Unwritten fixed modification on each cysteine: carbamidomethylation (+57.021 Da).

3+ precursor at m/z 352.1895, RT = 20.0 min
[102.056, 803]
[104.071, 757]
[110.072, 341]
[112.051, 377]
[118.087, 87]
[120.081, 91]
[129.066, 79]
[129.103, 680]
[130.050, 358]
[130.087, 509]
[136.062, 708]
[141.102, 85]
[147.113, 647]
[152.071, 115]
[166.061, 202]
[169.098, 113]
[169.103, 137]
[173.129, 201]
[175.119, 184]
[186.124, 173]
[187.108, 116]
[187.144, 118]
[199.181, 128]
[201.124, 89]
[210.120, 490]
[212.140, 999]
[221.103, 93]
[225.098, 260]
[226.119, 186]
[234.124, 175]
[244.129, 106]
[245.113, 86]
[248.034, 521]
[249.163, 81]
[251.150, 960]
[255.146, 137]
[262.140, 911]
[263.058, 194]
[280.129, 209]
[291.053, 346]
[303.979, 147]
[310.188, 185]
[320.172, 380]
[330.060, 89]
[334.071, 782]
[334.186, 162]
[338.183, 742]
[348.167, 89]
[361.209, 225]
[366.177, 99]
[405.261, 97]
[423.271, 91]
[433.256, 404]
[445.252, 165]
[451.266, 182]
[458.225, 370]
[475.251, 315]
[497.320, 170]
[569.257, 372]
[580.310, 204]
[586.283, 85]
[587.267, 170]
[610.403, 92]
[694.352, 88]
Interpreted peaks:
251.150  b2
262.140  y2
102.056  imm(E)
338.183  b3
129.103  y1-18
147.113  y1
130.087  y1-17
433.256  b4-18
320.172  b3-18
458.225  y4-17
110.072  imm(H)
475.251  y4
361.209  y3
580.310  b5
310.188  a3
451.266  b4
587.267  y5-17
244.129  y2-18
423.271  a4
694.352  b6
245.113  y2-17
586.283  y5-18
Top candidate: IHSLENVDK
Assignment confidence: 0.99
Other contenders: none close
Modifications: none
Matched intensity: 46%
Bonds covered: 7 of 8
Source protein: Spectrin beta chain (Sptbn4, Q8VIE5)
Location: 118-126
Organism: Mus musculus
Observed mass: 1053.547 Da

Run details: Species of origin: Mus musculus. The study develops brain-pCLAP, a UV cross-linking and oligo(dT) pull-down workflow that identifies RNA-binding proteins and their RNA-binding regions in mouse brain. In these runs, one hemisphere of each wild-type mouse brain was UV cross-linked and the other was left un-cross-linked as background control. Four mice were used. Recorded for this sample: material: brain hemisphere dissociated cells; genotype: wild type (R6/2 littermate); treatment: UV cross-linked (254 nm); extract: oligo(dT) pull-down of RNA-bound peptides; method: Q Exactive HF, C18 nanoLC, DDA. Digested with trypsin. Frag. method: HCD.